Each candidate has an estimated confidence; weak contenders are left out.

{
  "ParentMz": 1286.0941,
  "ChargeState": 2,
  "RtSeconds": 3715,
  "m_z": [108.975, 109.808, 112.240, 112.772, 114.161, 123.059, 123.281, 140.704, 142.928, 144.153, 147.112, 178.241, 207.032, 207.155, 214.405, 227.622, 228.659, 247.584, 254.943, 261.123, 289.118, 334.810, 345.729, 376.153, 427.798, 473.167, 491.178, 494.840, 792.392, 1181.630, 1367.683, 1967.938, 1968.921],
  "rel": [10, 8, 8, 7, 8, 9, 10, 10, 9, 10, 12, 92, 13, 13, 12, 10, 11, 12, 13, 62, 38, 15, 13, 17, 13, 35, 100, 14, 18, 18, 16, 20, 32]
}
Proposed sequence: (+26)-DFSDIPDETSAGELYIDSLC(cam)VAK (prob. 20%); or (+26)-DFSDIPDETSAGELYIDSIC(cam)VAK (prob. 20%)
The sequence fits with Ile and with Leu.
Precursor neutral mass: 2570.174 Da
Peaks accounted for for the first candidate: y1 at 147.112, a2 at 261.123, b2 at 289.118, b3 at 376.153, b4-18 at 473.167, b4 at 491.178, y7 at 792.392, y10 at 1181.630, y12 at 1367.683, y18 at 1967.938

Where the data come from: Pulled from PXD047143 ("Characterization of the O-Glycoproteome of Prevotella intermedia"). organism=Prevotella intermedia ATCC 25611 = DSM 20706. Prevotella intermedia was fractionated into membrane, soluble, detergent-extracted inner membrane and outer membrane vesicle samples to characterise its O-glycoproteome. Some membrane and vesicle samples were partially deglycosylated with trifluoromethanesulfonic acid. Proteins were separated by SDS-PAGE into 12 gel segments, digested and analysed by LC-MS/MS. Experimental condition: strain: ATCC 25611. The proteins were cleaved with trypsin. The fragmentation method was HCD, and the measurements were made on Orbitrap Fusion Lumos.